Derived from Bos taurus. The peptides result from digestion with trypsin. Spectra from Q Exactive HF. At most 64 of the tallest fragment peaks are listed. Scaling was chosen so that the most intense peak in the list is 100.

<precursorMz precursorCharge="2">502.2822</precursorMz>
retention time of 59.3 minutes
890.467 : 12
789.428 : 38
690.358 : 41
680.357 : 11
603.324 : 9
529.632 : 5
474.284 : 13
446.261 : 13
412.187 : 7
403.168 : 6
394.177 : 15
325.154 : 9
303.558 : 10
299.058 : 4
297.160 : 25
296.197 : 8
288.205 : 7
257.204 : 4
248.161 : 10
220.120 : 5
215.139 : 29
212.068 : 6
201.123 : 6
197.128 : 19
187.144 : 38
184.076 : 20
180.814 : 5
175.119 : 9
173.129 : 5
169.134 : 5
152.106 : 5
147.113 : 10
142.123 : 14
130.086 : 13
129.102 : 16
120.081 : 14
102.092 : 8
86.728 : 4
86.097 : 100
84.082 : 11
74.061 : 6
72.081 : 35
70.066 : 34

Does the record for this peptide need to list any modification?
No, none.

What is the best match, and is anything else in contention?
LTVSEWLR 0.99

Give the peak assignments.
72.08 is immonium V | 74.06 is immonium T | 86.10 is immonium L/I | 173.13 is int TV-CO | 175.12 is y1 | 187.14 is a2 | 197.13 is b2-H2O | 201.12 is int TV | 215.14 is b2 | 288.21 is y2 | 296.20 is b3-H2O | 474.28 is y3 | 603.32 is y4 | 690.36 is y5 | 789.43 is y6 | 890.47 is y7

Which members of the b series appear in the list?
b2.

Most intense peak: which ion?
The peak at m/z 86.097 is assigned to immonium L/I, which represents the immonium ion of leucine or isoleucine.